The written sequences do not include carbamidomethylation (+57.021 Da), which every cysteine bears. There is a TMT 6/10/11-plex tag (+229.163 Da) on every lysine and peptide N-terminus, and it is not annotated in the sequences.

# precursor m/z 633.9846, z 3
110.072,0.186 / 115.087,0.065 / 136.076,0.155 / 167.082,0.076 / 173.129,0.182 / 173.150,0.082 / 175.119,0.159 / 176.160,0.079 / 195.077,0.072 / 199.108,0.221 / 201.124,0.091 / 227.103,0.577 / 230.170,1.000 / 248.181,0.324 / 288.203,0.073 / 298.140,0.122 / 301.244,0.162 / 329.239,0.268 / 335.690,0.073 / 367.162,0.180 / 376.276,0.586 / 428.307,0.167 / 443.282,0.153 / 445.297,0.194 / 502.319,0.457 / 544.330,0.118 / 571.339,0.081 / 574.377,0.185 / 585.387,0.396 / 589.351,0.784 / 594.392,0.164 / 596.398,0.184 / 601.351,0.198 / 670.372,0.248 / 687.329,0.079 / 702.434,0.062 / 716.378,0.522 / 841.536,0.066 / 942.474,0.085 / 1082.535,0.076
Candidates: not identified

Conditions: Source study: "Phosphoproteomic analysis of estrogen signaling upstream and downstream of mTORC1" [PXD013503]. The sample was obtained from Homo sapiens. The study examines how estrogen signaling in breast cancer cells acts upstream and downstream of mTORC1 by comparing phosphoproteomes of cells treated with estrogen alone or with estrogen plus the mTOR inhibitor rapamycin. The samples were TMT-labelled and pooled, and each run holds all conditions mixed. Sample details: strain: MCF-7; material: cells; mixed conditions: estrogen; estrogen plus rapamycin. The instrument in this experiment was Q Exactive.